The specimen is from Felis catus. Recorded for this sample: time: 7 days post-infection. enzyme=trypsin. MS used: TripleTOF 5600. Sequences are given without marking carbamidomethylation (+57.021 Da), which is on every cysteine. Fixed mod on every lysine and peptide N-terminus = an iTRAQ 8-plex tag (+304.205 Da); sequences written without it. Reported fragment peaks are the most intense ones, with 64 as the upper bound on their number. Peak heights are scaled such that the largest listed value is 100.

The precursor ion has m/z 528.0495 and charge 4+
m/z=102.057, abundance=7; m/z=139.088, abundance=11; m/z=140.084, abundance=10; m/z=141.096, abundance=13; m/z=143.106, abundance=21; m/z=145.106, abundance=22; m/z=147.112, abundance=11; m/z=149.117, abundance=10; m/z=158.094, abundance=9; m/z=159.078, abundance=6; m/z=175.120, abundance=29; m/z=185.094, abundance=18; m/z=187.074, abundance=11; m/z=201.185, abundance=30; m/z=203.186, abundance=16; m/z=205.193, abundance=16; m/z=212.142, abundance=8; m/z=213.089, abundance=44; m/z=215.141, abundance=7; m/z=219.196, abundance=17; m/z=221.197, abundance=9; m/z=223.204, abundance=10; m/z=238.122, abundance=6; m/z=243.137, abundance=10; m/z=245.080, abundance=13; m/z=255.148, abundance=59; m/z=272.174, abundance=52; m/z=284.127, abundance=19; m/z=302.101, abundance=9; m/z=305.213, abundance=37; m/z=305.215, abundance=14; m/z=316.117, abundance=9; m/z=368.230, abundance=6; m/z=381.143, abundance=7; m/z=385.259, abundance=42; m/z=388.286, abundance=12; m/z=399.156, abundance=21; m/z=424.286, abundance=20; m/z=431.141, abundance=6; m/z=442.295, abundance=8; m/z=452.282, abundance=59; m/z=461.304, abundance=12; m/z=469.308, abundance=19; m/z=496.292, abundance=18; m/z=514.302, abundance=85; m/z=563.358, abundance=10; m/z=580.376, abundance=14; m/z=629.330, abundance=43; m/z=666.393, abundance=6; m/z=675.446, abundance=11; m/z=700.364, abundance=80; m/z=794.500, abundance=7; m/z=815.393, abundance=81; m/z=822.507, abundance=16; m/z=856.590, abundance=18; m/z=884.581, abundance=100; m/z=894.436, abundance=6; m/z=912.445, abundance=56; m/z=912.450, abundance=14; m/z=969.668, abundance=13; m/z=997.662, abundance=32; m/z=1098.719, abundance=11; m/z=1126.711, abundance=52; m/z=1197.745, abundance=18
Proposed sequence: FKLEAPDADELPR
How sure: near certain, 99%
Formula: C81[13C]14H153N23[15N]2O28
Mass error: -1.8 ppm
Bonds covered: 12 of 12
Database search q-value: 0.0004
Protein match: Aconitate hydratase, mitochondrial (ACO2, A0ABI8ADN6)
Organism: Felis catus
Precursor neutral mass: 2108.169 Da
Order not shown by the fragments: none
Assigned peaks: imm E 102.057; y1-NH3 158.094; internal DA-CO 159.078; y1 175.120; internal PD-CO 185.094; internal DA 187.074; internal PD 213.089; internal LE-CO 215.141; internal LE 243.137; y2-NH3 255.148; y2 272.174; internal APD 284.127; internal DAD 302.101; cleaved tag 305.213; internal ADE 316.117; y3-NH3 368.230; y3 385.259; a1 424.286; internal DADE 431.141; b1 452.282; y4-H2O 496.292; y4 514.302; y5 629.330; y6 700.364; y7 815.393; a2 856.590; b2 884.581; y8-H2O 894.436; y8 912.445; a3 969.668; b3 997.662; a4 1098.719; b4 1126.711; b5 1197.745